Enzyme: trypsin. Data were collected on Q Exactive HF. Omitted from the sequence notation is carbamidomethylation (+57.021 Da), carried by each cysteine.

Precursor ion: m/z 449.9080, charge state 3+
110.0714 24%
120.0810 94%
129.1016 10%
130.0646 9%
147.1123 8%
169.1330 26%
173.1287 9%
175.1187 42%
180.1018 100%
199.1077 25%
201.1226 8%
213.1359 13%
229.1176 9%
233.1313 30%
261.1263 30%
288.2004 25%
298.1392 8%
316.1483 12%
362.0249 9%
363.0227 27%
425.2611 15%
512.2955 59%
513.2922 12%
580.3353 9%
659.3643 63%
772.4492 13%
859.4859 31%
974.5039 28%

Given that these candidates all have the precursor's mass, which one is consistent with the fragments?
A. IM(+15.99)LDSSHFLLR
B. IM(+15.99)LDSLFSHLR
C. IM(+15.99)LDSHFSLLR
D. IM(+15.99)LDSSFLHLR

B, that is, IM(+15.99)LDSLFSHLR.

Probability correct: 99%
Identified fragments:
120.0810: imm(F)
659.3643: y5
512.2955: y4
175.1187: y1
859.4859: y7
233.1313: a2
261.1263: b2
974.5039: y8
288.2004: y2
110.0714: imm(H)
425.2611: y3
772.4492: y6
213.1359: y3²⁺
316.1483: internal LDS
229.1176: internal LD
173.1287: internal SL-CO
298.1392: internal LDS-H2O
201.1226: internal SL